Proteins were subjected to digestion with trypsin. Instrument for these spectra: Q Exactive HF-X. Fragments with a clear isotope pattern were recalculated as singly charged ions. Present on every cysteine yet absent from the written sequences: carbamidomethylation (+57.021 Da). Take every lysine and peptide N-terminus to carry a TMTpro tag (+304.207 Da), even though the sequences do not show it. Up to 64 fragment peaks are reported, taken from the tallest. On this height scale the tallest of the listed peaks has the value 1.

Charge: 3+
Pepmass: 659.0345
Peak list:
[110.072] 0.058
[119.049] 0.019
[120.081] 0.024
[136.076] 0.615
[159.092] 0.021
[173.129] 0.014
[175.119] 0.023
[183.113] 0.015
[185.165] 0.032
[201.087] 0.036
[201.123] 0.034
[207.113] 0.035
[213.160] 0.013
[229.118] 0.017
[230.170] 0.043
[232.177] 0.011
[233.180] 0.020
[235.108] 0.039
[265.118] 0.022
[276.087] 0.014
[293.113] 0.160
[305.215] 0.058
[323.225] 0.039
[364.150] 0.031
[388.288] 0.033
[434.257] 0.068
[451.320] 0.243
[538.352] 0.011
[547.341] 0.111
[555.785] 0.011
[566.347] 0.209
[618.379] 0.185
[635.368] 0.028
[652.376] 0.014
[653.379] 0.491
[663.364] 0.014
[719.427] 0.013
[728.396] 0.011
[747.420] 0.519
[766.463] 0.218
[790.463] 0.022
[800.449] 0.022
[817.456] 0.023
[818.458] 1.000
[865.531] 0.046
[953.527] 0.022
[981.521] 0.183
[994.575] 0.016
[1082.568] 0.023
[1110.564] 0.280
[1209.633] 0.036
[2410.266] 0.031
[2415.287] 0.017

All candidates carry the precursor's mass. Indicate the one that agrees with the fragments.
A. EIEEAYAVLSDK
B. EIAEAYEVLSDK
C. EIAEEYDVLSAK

B, sequence EIAEAYEVLSDK. Matched b and y ions per candidate: 9 for A, 14 for B and 5 for C.

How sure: 99%
Fragment matches: 136.076: Y immonium, 173.129: LS-CO internal, 183.113: LS-H2O internal, 185.165: VL-CO internal, 201.087: AE internal, 201.123: LS internal, 207.113: AY-CO internal, 213.160: VL internal, 229.118: EV internal, 235.108: AY internal, 265.118: YE-CO internal, 293.113: YE internal, 305.215: tag ion, 364.150: EAY internal, 434.257: b1, 451.320: y1, 547.341: b2, 566.347: y2, 618.379: b3, 635.368: y3-H2O, 653.379: y3, 719.427: a4, 747.420: b4, 766.463: y4, 790.463: a5, 800.449: b5-H2O, 818.458: b5, 865.531: y5, 953.527: a6, 981.521: b6, 994.575: y6, 1082.568: a7, 1110.564: b7, 1209.633: b8